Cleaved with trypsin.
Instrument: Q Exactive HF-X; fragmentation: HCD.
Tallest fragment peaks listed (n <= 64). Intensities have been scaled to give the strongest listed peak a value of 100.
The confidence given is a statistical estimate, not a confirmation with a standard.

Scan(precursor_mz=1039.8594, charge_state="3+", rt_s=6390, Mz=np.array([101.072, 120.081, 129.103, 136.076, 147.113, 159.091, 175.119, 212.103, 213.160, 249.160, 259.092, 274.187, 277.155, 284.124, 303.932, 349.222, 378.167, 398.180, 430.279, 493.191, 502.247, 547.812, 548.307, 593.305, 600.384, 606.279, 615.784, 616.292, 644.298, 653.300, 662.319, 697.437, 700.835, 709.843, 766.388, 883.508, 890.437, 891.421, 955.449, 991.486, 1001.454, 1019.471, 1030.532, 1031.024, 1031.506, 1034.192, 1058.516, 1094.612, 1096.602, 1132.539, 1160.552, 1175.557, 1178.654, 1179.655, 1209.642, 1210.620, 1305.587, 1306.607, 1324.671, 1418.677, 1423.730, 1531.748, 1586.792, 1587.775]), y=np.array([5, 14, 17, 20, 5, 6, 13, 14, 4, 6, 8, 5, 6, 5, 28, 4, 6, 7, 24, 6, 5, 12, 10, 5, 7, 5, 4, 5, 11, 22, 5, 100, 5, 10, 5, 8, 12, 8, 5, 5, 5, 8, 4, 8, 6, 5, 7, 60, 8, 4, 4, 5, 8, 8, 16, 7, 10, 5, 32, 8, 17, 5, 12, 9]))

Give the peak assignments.
101.07  Q immonium
120.08  F immonium
136.08  Y immonium
159.09  W immonium
175.12  y1+
212.10  internal PN
249.16  internal LY-CO
259.09  b2+
274.19  y2+
277.16  internal LY
349.22  y7++
378.17  a3+
398.18  internal PNW
430.28  y4+
493.19  internal YVDD
547.81  y10++
600.38  y6+
615.78  b11-H2O++
644.30  b5-H2O+
653.30  b12++
662.32  b5+
697.44  y7+
700.84  b13-H2O++
709.84  b13++
766.39  b14++
883.51  y8+
890.44  b7+
1001.45  b8-H2O+
1019.47  b8+
1034.19  prec-NH3+++
1094.61  y10+
1209.64  y11+
1305.59  b12+
1324.67  y12+
1418.68  b13+
1423.73  y13+
1531.75  b14+
1586.79  y14+

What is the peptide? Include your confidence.
#1 EEFKQEVEGTAGLLYVDDPNWPGIGVVR, 99%